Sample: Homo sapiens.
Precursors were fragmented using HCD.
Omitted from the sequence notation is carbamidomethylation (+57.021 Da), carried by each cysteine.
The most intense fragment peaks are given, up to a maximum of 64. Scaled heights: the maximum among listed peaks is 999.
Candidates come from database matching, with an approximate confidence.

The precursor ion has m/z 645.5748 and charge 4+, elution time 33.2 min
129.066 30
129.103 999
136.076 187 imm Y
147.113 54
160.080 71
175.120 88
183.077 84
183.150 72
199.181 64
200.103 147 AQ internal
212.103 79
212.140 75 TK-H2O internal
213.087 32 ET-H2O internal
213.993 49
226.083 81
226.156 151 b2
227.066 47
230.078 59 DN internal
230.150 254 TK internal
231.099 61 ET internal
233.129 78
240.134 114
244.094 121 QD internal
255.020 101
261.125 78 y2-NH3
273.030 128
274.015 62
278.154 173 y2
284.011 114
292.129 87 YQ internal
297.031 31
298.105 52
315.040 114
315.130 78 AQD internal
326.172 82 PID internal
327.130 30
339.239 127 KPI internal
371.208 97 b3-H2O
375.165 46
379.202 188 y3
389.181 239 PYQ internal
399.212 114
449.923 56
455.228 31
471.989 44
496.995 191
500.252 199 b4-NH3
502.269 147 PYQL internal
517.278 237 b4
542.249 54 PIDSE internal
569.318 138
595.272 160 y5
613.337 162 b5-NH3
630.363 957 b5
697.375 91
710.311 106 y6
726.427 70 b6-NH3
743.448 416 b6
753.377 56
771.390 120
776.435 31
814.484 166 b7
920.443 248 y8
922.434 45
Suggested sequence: KPYQLIAQDNETEKPIDSETKM with an M+1 precursor
Confidence in the match: 0.90
PTMs: none
Formula: C111H180N28O40S
Share of listed intensity explained: 60%
Taxon: Homo sapiens
Residues the ladder does not order: K1-P2, Y3-Q4, Q8-K14, P15-I16, S18-E19, K21-M22